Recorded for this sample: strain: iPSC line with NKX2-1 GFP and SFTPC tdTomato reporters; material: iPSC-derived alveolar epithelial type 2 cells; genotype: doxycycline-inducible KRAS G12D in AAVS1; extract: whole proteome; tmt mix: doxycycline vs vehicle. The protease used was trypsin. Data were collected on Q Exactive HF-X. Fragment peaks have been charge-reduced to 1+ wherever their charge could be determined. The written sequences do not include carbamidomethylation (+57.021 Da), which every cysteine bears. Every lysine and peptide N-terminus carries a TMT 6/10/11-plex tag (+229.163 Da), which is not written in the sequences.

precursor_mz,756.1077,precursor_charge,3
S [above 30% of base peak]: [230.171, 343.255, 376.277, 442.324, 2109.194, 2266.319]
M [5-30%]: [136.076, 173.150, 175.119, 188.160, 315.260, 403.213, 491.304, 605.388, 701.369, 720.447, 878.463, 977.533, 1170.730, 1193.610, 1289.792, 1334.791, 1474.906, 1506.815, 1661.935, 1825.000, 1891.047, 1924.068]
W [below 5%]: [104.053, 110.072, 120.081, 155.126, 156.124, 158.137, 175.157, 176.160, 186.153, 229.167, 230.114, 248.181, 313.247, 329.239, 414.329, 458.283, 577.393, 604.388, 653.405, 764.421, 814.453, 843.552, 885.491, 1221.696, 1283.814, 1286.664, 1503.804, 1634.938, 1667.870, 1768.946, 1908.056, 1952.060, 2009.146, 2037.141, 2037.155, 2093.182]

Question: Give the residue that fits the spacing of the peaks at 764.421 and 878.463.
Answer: With a residue mass of 114.043, asparagine (N) matches the gap of 114.042.

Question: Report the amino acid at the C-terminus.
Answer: Lysine, K.

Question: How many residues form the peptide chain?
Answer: Residue count: 13.

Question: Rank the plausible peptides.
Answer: IVYPTEKVNCLDK
ID confidence: 99%

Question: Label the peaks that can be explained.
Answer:
376.277,y1
491.304,y2
604.388,y3
764.421,y4
878.463,y5
977.533,y6
1334.791,y7
1661.935,y10
1825.000,y11
1924.068,y12
343.255,b1
442.324,b2
605.388,b3
1289.792,b7
1891.047,b12
315.260,a1
414.329,a2
577.393,a3
2266.319,p
136.076,Y immonium
230.171,whole tag

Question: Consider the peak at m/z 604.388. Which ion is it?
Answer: The m/z 604.388 peak is y3, meaning the last 3 residues (LDK), charge 1+.

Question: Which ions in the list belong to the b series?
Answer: b1, b2, b3, b7 and b12.

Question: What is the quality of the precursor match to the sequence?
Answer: The calculated m/z equals 756.1077; accordingly, the error equals +0.1 ppm.

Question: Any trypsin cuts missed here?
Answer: Total missed: 1 (after K7).